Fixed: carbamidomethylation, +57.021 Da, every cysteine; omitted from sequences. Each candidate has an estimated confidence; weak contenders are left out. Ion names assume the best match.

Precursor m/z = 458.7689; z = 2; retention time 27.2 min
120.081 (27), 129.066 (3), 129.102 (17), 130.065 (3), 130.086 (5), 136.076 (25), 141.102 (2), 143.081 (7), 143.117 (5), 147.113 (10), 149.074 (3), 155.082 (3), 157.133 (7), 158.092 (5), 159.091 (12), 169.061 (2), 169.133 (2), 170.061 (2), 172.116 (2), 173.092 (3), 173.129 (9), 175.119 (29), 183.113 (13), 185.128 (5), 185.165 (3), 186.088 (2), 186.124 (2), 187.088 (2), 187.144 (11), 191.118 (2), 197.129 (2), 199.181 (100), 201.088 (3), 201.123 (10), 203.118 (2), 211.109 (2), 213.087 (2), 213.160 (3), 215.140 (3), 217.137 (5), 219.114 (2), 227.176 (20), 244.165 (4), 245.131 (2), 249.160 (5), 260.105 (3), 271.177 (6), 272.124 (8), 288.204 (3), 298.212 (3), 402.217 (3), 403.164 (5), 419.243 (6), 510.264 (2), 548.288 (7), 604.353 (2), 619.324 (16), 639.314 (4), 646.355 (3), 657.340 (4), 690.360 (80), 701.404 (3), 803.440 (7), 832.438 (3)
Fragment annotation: y1 +R = 175.119; y2 +I = 288.204; y3 +M = 419.243; y4 +E = 548.288; y5 +A = 619.324; y6 +A = 690.360; y7 +I = 803.440; b2 +LI = 227.176; b3 +A = 298.212; y1-NH3 = 158.092; y2-NH3 = 271.177; y3-NH3 = 402.217; a2 = 199.181; internal AA = 143.081; internal IA-CO = 157.133; internal AE-CO = 173.092; internal IA = 185.128; internal AE = 201.088; internal MI-CO = 217.137; internal MI = 245.131; internal AAE = 272.124; internal AAEM = 403.164
Possible identities:
  LIAAEMIR, firm, 99%
Matched intensity: 59%
Bond coverage: 7 of 7
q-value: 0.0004
Observed mass: 915.523 Da

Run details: Enzyme: trypsin. Data were collected with HCD fragmentation on Q Exactive HF.